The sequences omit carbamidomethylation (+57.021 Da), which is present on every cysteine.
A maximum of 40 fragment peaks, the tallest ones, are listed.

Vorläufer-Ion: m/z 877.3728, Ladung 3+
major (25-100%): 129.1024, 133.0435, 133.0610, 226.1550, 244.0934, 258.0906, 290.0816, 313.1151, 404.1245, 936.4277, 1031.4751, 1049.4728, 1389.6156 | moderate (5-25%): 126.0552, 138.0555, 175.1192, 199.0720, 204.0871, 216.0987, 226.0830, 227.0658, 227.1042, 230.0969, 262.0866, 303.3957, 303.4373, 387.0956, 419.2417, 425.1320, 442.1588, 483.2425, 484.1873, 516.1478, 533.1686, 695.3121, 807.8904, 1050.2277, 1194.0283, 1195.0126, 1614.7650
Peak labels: [(175.1192, "y1"), (419.2417, "y3"), (1031.4751, "y8"), (1389.6156, "y11"), (695.3121, "y11²⁺"), (1614.7650, "y13"), (807.8904, "y13²⁺"), (936.4277, "y15²⁺"), (1049.4728, "y17²⁺"), (244.0934, "b2"), (404.1245, "b3"), (533.1686, "b4"), (226.0830, "b2-H2O"), (227.0658, "b2-NH3"), (387.0956, "b3-NH3"), (216.0987, "a2"), (226.1550, "int PK"), (227.1042, "int EP"), (230.0969, "int PC-CO"), (258.0906, "int PC"), (262.0866, "int CT"), (290.0816, "int CE"), (483.2425, "int PCPK"), (484.1873, "int PEPC"), (133.0435, "imm. C(cam)")]
Candidate sequences:
1) DQCEPEPCPKPCTPEEQEPFR (90%)
Mods: only the fixed ones; Molecular formula: C109H164N30O40S3; Calculated mass: 2629.0883 Da; Explained intensity: 74%; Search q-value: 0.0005; Precursor neutral mass: 2629.097 Da

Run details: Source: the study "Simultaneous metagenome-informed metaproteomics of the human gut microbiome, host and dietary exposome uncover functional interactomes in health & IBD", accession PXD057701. Organisms in this study: Homo sapiens and Mus musculus. Metagenome-informed metaproteomics of stool and mucosa was used to profile host, dietary and microbial proteins together in mice and humans under colonization, diet changes, antibiotic perturbation and inflammation. These runs are mouse stool samples taken at different days of an antibiotic (ampicillin) perturbation. Enzyme: trypsin. Fragment ions were generated by HCD.